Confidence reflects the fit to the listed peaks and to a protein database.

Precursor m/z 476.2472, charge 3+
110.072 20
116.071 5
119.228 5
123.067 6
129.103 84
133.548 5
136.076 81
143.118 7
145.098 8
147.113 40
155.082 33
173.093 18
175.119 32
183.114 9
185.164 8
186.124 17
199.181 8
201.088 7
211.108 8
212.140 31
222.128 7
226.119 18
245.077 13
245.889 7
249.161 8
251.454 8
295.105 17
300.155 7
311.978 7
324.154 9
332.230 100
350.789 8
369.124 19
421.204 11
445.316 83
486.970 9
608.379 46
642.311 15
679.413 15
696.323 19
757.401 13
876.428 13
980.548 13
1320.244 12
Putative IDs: {"(ac)-M(ox)KETAEAYLGKK": "high"}
Mods: acetylation on the N-terminus and oxidation on M1 | Mass error: +1.7 ppm | Backbone bonds with an ion: 6 of 11 | Protein: Endoplasmic reticulum chaperone BiP (HSPA5, P11021) | Protein positions: 153-164 | Observed mass: 1425.720 Da | Residues whose order the peaks leave open: M1-E3, T4-E6, G10-K11
Peaks accounted for: 129.103 is y1-H2O, 136.076 is immonium Y, 145.098 is TA-CO internal, 147.113 is y1, 155.082 is TA-H2O internal, 173.093 is TA internal, 186.124 is GK internal, 201.088 is AE internal, 332.230 is y3, 445.316 is y4, 608.379 is y5, 679.413 is y6, 980.548 is y9

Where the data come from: The sample was prepared from Homo sapiens. The digestion used trypsin. Precursor fragmentation: HCD.